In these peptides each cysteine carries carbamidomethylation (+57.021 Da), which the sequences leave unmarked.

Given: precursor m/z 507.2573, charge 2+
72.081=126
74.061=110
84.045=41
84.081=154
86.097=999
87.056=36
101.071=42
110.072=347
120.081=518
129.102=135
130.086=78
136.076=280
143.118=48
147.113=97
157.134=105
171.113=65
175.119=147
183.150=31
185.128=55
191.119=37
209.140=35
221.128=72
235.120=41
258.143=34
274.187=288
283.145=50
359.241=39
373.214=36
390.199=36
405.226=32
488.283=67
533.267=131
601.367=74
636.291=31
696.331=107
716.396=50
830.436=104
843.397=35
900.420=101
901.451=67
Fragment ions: {"y1": 175.119, "y2": 274.187, "y5": 533.267, "y6": 696.331, "y7": 843.397, "y8": 900.420, "b2": 171.113, "a2": 143.118, "imm(V)": 72.081, "imm(L/I)": 86.097, "imm(F)": 120.081, "imm(Y)": 136.076}
Candidates, best first:
- IGFYSGDVR	99%
Mods: none
Calculated mass: 1012.4978 Da
Precursor error: +2.2 ppm
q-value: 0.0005
Probably co-isolated: LANDLEALR [z=2] - b2 185.128, y3 359.241, y4 488.283, y5 601.367, y6 716.396, y7 830.436

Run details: Sampled organism(s): Trichuris suis. Proteolysis was carried out with trypsin. Recorded on Q Exactive.